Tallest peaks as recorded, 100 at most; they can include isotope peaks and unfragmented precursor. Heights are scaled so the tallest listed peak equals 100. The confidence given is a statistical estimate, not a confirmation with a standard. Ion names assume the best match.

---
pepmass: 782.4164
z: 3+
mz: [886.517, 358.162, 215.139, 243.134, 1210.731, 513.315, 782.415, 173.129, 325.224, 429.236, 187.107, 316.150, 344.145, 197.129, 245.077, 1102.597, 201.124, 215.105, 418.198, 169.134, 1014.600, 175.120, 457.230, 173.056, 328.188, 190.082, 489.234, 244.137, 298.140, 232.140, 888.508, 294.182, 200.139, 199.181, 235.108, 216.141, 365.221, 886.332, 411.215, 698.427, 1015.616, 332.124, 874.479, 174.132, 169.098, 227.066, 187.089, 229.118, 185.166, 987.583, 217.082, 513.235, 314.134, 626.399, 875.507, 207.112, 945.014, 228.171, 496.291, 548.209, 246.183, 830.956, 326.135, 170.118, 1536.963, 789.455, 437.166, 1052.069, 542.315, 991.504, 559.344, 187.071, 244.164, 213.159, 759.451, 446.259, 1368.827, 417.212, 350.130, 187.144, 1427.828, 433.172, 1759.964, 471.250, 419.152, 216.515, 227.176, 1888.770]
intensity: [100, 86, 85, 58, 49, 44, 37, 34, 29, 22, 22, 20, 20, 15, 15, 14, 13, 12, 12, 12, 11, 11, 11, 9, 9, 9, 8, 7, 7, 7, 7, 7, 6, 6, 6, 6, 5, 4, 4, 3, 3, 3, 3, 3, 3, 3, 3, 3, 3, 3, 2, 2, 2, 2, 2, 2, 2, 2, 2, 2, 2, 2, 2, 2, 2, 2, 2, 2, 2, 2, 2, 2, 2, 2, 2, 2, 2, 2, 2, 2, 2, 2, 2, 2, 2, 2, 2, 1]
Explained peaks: y1 +R at 175.12, y2 +G at 232.14, y5 +PAI at 513.32, y6 +L at 626.40, y7 +Y at 789.46, y8 +P at 886.52, y9 +K at 1014.60, y11 +PV at 1210.73, y15++ at 830.96, y17++ +LD at 945.01, y19++ +DV at 1052.07, b2 +IE at 243.13, b3 +D at 358.16, b4 +V at 457.23, y5-NH3 at 496.29, a2 at 215.14, a4 at 429.24, prec+++ at 782.42, int. PA at 169.10, int. PV-CO at 169.13, int. VL-CO at 185.17, int. DV-CO at 187.11, int. PV at 197.13, int. LD-CO at 201.12, int. SF-CO at 207.11, int. VL at 213.16, int. DV at 215.11, int. SE at 217.08, int. ED-H2O at 227.07, int. VK at 228.17, int. LD at 229.12, int. SF at 235.11, int. ED at 245.08, int. LDS-H2O at 298.14, int. SEP at 314.13, int. LDS at 316.15, int. PVK at 325.22, int. EDV-H2O at 326.14, int. DVL at 328.19, int. EDV at 344.15, int. DSFS at 437.17, int. PVKPYL at 698.43, a2 isotope at 216.14, b2 isotope at 244.14
Suggested sequence: IEDVLDSFSEPVKPYLPAIGR
ID confidence: confident
Chemical formula: C108H169N25O33
Theoretical neutral mass: 2344.2315 Da
Precursor error: -1.7 ppm
Explained intensity: 80%
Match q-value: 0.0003
From protein: Uncharacterized protein (SMACR_04596, A0A8S8ZYX4)
Protein's organism: Sordaria macrospora

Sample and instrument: Taxonomy: Sordaria macrospora. The protease used was trypsin. Instrument of acquisition: Q Exactive HF. The peak lists were processed by MaxQuant, which moves fragments of known charge to their 1+ m/z.